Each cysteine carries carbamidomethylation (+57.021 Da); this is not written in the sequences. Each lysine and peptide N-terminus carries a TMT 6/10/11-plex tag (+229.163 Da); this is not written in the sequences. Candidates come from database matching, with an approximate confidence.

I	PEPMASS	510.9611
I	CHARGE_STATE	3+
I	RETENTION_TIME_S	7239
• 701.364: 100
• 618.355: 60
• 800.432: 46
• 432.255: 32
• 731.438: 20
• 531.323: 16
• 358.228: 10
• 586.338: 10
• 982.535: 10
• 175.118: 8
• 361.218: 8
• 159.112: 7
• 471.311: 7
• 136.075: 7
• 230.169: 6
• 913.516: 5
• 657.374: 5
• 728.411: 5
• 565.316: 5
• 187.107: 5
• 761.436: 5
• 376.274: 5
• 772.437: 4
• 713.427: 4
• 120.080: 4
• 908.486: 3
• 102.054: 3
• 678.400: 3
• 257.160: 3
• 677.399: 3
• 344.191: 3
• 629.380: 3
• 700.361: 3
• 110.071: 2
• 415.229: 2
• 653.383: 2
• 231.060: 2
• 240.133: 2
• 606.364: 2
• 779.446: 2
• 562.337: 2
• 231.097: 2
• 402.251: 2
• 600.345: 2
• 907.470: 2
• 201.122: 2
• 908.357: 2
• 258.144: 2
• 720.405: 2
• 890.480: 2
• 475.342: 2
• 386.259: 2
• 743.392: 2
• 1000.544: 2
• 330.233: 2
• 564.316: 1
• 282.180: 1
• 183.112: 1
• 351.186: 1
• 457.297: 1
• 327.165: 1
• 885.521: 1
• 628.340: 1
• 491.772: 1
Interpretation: QIDDVLSVASVR (secure)
Share of listed intensity explained: 81% | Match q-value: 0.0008 | From protein: Aldo-keto reductase family 1 member A1 (AKR1A1, A0ABI8A098) | Taxon: Felis catus | Observed mass: 1529.861 Da
Interpreted peaks: 159.112 (internal SV-CO) | 175.118 (y1) | 183.112 (internal LS-H2O) | 187.107 (internal SV) | 201.122 (internal LS) | 230.169 (whole tag) | 231.060 (internal DD) | 240.133 (internal SVA-H2O) | 257.160 (y2-NH3) | 258.144 (internal SVA) | 330.233 (a1) | 344.191 (y3-NH3) | 358.228 (b1) | 361.218 (y3) | 415.229 (y4-NH3) | 432.255 (y4) | 471.311 (b2) | 531.323 (y5) | 586.338 (b3) | 600.345 (y6-H2O) | 618.355 (y6) | 701.364 (b4) | 713.427 (y7-H2O) | 731.438 (y7) | 772.437 (a5) | 800.432 (b5) | 885.521 (a6) | 913.516 (b6) | 982.535 (b7-H2O) | 1000.544 (b7)

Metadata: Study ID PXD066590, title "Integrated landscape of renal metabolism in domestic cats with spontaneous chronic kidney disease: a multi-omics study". The sample under study is from Felis catus. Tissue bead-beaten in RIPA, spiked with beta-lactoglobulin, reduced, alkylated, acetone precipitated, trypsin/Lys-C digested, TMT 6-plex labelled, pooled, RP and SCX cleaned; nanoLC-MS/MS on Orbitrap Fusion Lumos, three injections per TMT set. The sample: material: kidney cortex. The peptides result from digestion with trypsin. Spectrometer: Orbitrap Fusion Lumos.